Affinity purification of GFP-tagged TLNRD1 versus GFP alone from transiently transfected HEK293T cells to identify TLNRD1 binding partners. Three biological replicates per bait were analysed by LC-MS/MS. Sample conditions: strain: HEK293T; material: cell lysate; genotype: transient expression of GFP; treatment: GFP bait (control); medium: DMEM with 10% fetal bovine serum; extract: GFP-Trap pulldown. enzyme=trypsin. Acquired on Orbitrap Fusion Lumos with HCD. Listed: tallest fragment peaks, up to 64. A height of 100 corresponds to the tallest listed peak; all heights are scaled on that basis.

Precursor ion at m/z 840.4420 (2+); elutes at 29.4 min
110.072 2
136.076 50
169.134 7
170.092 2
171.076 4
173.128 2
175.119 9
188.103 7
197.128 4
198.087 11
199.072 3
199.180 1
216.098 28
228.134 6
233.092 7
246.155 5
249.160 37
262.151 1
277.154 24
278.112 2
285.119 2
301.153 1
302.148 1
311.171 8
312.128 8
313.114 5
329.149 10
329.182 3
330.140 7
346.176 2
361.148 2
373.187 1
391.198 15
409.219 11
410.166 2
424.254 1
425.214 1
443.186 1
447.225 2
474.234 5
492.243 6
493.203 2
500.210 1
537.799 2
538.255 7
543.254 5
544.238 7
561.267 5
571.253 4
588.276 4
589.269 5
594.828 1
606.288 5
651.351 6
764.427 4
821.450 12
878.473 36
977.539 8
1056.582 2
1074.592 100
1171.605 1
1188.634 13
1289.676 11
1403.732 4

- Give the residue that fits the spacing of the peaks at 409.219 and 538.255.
  gap=129.036; residue=glutamate (E); residue mass=129.043

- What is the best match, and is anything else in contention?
  YLNTNPVGGLLEYAR, 0.99

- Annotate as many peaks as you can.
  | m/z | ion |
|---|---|
| 175.119 | y1 |
| 246.155 | y2 |
| 409.219 | y3 |
| 538.255 | y4 |
| 651.351 | y5 |
| 764.427 | y6 |
| 821.450 | y7 |
| 878.473 | y8 |
| 977.539 | y9 |
| 1074.592 | y10 |
| 537.799 | y10^2 |
| 1188.634 | y11 |
| 1289.676 | y12 |
| 1403.732 | y13 |
| 277.154 | b2 |
| 391.198 | b3 |
| 492.243 | b4 |
| 606.288 | b5 |
| 1056.582 | y10-18 |
| 1171.605 | y11-17 |
| 373.187 | b3-18 |
| 474.234 | b4-18 |
| 588.276 | b5-18 |
| 249.160 | a2 |
| 169.134 | internal-PV-28 |
| 188.103 | internal-NT-28 |
| 197.128 | internal-PV |
| 198.087 | internal-NT-18 |
| 216.098 | internal-NT |
| 228.134 | internal-LN |
| 311.171 | internal-NPV |
| 312.128 | internal-NTN-18 |
| 329.182 | internal-LNT |
| 330.140 | internal-NTN |
| 424.254 | internal-PVGGL |
| 136.076 | imm Y |

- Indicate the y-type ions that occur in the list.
  y1, y2, y3, y4, y5, y6, y7, y8, y9, y10, y11, y12 and y13.

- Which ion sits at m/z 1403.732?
  m/z: 1403.732 | Ion: y13 | Description: the last 13 residues (NTNPVGGLLEYAR), charge 1+